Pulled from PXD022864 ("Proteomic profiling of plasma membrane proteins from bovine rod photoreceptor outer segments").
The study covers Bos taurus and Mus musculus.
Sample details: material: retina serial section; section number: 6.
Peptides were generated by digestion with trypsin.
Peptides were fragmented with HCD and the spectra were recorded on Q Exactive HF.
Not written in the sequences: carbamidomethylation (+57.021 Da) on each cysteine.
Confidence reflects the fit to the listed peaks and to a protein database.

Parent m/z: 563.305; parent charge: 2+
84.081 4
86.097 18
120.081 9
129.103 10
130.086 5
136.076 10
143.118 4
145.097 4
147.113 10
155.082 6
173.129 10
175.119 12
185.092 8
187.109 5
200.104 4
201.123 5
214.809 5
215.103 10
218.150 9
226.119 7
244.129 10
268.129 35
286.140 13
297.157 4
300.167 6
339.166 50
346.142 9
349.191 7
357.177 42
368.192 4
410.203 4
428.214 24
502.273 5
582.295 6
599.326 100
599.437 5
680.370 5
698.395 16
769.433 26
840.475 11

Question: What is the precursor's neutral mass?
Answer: 1124.595 Da, found by subtracting 1.00728 from the m/z and multiplying the difference by 2.

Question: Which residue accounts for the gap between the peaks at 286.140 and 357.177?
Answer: The observed gap, 71.037, agrees with the residue mass of alanine (A), 71.037.

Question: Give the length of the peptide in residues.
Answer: Peptide length = 13 residues.

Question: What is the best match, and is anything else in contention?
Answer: {"(ac)-AATAAVPGAAAGR": 0.99}

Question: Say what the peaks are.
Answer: 155.082 is internal PG | 175.119 is y(1) | 185.092 is b(2) | 200.104 is internal GAA | 226.119 is internal PGA | 244.129 is internal ATA | 268.129 is b(3)-H2O | 286.140 is b(3) | 297.157 is internal PGAA | 300.167 is y(7)^2 | 339.166 is b(4)-H2O | 357.177 is b(4) | 368.192 is internal PGAAA | 410.203 is b(5)-H2O | 428.214 is b(5) | 502.273 is y(6) | 582.295 is y(7)-NH3 | 599.326 is y(7) | 698.395 is y(8) | 769.433 is y(9) | 840.475 is y(10)

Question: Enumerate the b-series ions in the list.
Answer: b2, b3, b4 and b5.

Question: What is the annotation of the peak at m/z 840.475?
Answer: m/z 840.475 is due to y(10), that is, the last 10 residues (AAVPGAAAGR), charge 1+.

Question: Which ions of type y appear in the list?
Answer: y1, y6, y7, y8, y9 and y10.